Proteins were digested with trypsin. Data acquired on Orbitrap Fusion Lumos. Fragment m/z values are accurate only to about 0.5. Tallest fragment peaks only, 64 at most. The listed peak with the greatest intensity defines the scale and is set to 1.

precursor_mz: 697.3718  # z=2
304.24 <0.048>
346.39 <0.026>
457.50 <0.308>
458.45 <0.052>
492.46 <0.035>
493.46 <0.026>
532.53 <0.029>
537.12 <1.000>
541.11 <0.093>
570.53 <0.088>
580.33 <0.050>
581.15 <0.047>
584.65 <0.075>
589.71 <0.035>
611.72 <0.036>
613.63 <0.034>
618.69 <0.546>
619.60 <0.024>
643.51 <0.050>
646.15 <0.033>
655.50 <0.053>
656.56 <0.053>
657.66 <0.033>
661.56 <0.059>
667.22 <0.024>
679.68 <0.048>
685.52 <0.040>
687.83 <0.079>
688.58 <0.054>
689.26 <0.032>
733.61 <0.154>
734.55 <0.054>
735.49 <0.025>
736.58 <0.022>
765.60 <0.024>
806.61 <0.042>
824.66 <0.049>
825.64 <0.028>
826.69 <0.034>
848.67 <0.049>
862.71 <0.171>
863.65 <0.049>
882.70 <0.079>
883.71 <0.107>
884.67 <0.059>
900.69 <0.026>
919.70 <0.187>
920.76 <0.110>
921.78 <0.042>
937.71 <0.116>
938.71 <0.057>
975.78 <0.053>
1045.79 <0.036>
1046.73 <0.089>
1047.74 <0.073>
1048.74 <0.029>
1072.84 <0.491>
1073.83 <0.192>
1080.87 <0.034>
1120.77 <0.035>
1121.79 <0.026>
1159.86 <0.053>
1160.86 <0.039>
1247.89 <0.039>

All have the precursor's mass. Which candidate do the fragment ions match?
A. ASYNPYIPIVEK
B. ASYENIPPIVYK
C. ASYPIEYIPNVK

Option C. b and y ions that find a matching peak: 5 for A, 6 for B and 13 for C.

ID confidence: 0.99
Peak assignments:
y9^2 537.12
y10^2 618.69
y9 1072.84
y4 457.50
y9+i 1073.83
b8-H2O 919.70
y7 862.71
y6 733.61
b8 937.71
b8-H2O+i 920.76
y5 570.53
b6 661.56
b8+i 938.71
y6+i 734.55
y8 975.78
y4+i 458.45
b6-H2O 643.51
b7 824.66
y7+i 863.65
b3-H2O 304.24
b7-H2O 806.61
b11 1247.89
a10 1120.77
b5 532.53
b7+i 825.64